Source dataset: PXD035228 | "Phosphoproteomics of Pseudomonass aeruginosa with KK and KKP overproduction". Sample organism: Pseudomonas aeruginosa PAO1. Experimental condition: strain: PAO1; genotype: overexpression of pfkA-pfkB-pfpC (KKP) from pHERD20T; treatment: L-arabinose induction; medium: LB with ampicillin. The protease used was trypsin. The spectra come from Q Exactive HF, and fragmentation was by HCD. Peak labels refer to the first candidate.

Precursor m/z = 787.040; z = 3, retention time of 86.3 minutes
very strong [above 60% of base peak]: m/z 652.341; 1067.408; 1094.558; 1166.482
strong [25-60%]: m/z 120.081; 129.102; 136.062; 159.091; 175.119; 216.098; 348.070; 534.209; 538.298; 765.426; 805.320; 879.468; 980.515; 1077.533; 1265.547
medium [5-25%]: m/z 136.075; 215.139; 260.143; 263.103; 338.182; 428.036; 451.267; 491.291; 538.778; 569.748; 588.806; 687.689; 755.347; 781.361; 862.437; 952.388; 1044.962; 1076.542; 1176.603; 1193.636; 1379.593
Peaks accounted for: y1 +R at 175.119, y2 +Y at 338.182, y3 +L at 451.267, y4 +S at 538.298, y5 +N at 652.341, y6 +L at 765.426, y7 +N at 879.468, y8 +T at 980.515, y9 +N at 1094.558, y10 +V at 1193.636, b2 +MK at 260.143, b6 at 805.320, b7 +F at 952.388, b8 +D at 1067.408, b8^2 at 534.209, b9 +V at 1166.482, b10 +V at 1265.547, b11 +N at 1379.593, y7-NH3 at 862.437, y9-H2O at 1076.542, y9-NH3 at 1077.533, y9-H2O^2 at 538.778, y10-NH3 at 1176.603, y10-NH3^2 at 588.806, parent-NH3^3 at 781.361, NT internal at 216.098, FD internal at 263.103, F immonium at 120.081, Y immonium at 136.075, W immonium at 159.091
Matches:
1. MKDDEWFDVVNTNLNSLYR	99%
PTMs: none | Calculated mass: 2358.0950 Da | Matched intensity: 82% | Bonds covered: 14 of 18 | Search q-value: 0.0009 | From protein: 3-oxoacyl-[acyl-carrier-protein] reductase FabG (fabG, O54438) | Residues: 101-119 | Taxon: Pseudomonas aeruginosa | Observed mass: 2358.098 Da | Residues whose order the peaks leave open: M1-K2, D3-W6